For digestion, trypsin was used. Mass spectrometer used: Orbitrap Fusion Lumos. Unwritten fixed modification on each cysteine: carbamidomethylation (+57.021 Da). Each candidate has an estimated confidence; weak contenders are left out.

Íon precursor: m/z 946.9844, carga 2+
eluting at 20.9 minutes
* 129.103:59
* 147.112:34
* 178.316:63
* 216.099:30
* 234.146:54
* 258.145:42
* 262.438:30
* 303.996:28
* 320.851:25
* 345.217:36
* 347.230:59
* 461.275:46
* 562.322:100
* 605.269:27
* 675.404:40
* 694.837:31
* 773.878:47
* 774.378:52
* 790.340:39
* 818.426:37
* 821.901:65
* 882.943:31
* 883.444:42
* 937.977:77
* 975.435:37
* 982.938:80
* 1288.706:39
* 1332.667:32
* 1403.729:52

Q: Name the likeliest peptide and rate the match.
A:
* KEMTN[Deamidated]EEKNIITNLSK, probability 0.95

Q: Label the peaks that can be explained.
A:
* 129.103 = y_1-H2O
* 147.112 = y_1
* 216.099 = TN internal
* 234.146 = y_2
* 258.145 = b_2
* 347.230 = y_3
* 461.275 = y_4
* 562.322 = y_5
* 605.269 = b_5
* 675.404 = y_6
* 773.878 = b_13^2
* 774.378 = b_13^2 isotope
* 818.426 = y_14^2
* 821.901 = b_14-NH3^2
* 882.943 = y_15^2
* 883.444 = y_15^2 isotope
* 937.977 = prec-H2O^2
* 1288.706 = y_11
* 1403.729 = y_12

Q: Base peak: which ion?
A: m/z: 562.322 | Ion: y_5 | Description: the last 5 residues (TNLSK), charge 1+

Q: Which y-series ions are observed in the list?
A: y1, y2, y3, y4, y5, y6, y11, y12, y14 and y15.

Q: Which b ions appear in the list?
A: b2, b5 and b13.

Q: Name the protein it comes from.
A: DNA topoisomerase 1 (TOP1, P11387), residues 284 to 299.